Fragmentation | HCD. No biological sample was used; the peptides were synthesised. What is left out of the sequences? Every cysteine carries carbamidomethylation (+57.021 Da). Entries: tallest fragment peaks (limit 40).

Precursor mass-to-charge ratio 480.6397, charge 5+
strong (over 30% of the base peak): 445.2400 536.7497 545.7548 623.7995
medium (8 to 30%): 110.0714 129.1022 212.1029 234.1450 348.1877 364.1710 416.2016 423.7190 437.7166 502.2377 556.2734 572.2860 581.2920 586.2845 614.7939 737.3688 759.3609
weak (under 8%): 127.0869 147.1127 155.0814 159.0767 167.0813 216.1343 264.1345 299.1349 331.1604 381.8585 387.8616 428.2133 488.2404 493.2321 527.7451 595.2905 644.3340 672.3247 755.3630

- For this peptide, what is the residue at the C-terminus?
  Lysine, K.

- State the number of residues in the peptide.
  Peptide length = 22 residues.

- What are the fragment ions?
  147.1127 is y1 +K | 234.1450 is y2 +S | 348.1877 is y3 +N | 445.2400 is y4 +P | 644.3340 is y6 +AQ | 759.3609 is y7 +D | 737.3688 is b6 | 437.7166 is b7 2+ +H | 502.2377 is b8 2+ +E | 545.7548 is b9 2+ +S | 364.1710 is b9 3+ | 595.2905 is b10 2+ +V | 623.7995 is b11 2+ +G | 416.2016 is b11 3+ | 672.3247 is b12 2+ +P | 129.1022 is y1-H2O | 216.1343 is y2-H2O | 331.1604 is y3-NH3 | 428.2133 is y4-NH3 | 556.2734 is y5-NH3 | 493.2321 is b8-H2O 2+ | 536.7497 is b9-H2O 2+ | 586.2845 is b10-H2O 2+ | 614.7939 is b11-H2O 2+ | 755.3630 is b14-H2O 2+ | 127.0869 is int(GP-CO) | 155.0814 is int(GP) | 212.1029 is int(PN) | 299.1349 is int(PNS) | 581.2920 is int(PPSLDA) | 110.0714 is immonium H

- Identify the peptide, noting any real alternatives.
  RQLSHDHESVGPPSLDAQPNSK
Probability: 0.99